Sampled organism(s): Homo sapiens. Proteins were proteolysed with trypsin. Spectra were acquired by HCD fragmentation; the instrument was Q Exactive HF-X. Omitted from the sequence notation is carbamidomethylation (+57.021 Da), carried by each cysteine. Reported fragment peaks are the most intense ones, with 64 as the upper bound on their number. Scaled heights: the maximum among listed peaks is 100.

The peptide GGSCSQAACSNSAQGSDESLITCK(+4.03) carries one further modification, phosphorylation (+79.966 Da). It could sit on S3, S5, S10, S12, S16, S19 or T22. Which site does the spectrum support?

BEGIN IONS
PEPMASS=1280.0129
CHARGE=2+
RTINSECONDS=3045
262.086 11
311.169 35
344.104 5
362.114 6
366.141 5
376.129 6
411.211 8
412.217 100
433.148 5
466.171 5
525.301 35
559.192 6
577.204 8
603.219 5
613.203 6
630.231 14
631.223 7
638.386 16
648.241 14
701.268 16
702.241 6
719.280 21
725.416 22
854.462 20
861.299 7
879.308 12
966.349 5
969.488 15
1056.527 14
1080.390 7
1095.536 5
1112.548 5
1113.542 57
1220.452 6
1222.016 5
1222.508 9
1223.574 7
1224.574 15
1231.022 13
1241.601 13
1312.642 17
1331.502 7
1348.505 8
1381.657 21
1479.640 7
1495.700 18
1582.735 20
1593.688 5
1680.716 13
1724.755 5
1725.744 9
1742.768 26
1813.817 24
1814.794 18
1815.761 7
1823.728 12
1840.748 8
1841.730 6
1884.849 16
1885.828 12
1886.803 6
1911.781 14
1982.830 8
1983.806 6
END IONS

So it is S12: GGSCSQAACSNS(+79.97)AQGSDESLITCK(+4.03). The evidence from b10 at 966.349, b11 at 1080.390 and y13 at 1479.640 fits S12 and not S10. Ion(s) y9 at 1056.527, y10 at 1113.542 and y12 at 1312.642: match for S12, no match for S16. When tested against b7 at 648.241, b8 at 719.280 and y17 at 1911.781, the placement at S12 holds and the placement at S5 does not.

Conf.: 99%
Identified fragments: 412.217: y3, 1113.542: y10, 311.169: y2, 525.301: y4, 1742.768: y16-H3PO4, 1813.817: y17-H3PO4, 725.416: y6, 719.280: b8, 1381.657: y13-H3PO4, 854.462: y7, 1582.735: y15-H3PO4, 1495.700: y14-H3PO4, 1312.642: y12, 701.268: b8-H2O, 1884.849: y18-H3PO4, 638.386: y5, 969.488: y8, 1224.574: y11-NH3, 648.241: b7, 1056.527: y9, 1911.781: y17, 630.231: b7-H2O, 1241.601: y11, 1680.716: y15, 1231.022: precursor-H3PO4²⁺, 1823.728: y16-NH3, 879.308: b9, 262.086: internal TC, 1840.748: y16, 1982.830: y18, 1348.505: b14-H3PO4, 577.204: b6, 1479.640: y13, 861.299: b9-H2O, 1080.390: b11, 631.223: b7-NH3, 376.129: internal CSQ, 559.192: b6-H2O, 362.114: b4, 1220.452: b13-H3PO4, 1095.536: y10-H2O, 966.349: b10, 1593.688: y14, 344.104: b4-H2O, 433.148: internal ACSN